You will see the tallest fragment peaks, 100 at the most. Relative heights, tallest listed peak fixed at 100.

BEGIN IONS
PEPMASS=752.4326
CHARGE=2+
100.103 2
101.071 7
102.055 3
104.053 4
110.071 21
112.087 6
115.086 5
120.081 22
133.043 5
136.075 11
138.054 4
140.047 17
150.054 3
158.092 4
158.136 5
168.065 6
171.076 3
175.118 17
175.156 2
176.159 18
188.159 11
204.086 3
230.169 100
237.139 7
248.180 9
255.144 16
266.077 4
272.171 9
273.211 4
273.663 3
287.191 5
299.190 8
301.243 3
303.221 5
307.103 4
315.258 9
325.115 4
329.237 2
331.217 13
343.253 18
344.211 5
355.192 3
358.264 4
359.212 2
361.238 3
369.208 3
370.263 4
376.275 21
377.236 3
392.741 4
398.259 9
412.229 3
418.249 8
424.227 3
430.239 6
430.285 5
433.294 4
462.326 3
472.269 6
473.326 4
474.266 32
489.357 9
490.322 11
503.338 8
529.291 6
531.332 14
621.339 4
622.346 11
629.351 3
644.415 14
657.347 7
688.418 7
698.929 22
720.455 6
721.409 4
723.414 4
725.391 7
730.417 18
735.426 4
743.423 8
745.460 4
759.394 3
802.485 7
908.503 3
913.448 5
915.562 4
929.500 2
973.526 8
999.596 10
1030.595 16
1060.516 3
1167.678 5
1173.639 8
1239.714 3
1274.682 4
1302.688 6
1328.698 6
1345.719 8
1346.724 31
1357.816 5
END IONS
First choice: (tmt)-TSIITGLDTTPR (0.99)
Modified residues: a TMT 6/10/11-plex tag on the N-terminus
Molecular formula: C62[13C]4H115N16[15N]O22
Calculated mass: 1502.8507 Da
Error: -0.0 ppm
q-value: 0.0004
Organism: Nematostella vectensis
Precursor neutral mass: 1502.851 Da
Explained peaks:
m/z 112.087: imm. R-17
m/z 158.092: y1-17
m/z 175.118: y1
m/z 230.169: tag ion
m/z 255.144: y2-17
m/z 272.171: y2
m/z 303.221: a1
m/z 331.217: b1
m/z 418.249: b2
m/z 474.266: y4
m/z 503.338: a3
m/z 531.332: b3
m/z 644.415: b4
m/z 743.423: precursor-18^2+
m/z 745.460: b5
m/z 759.394: y7
m/z 802.485: b6
m/z 915.562: b7
m/z 973.526: y9
m/z 1030.595: b8
m/z 1173.639: y11

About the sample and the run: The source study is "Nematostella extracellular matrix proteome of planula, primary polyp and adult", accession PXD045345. Species sampled: Nematostella vectensis. Conditions of this sample: material: decellularized mesoglea (extracellular matrix). For digestion, trypsin was used. MS used: Q Exactive.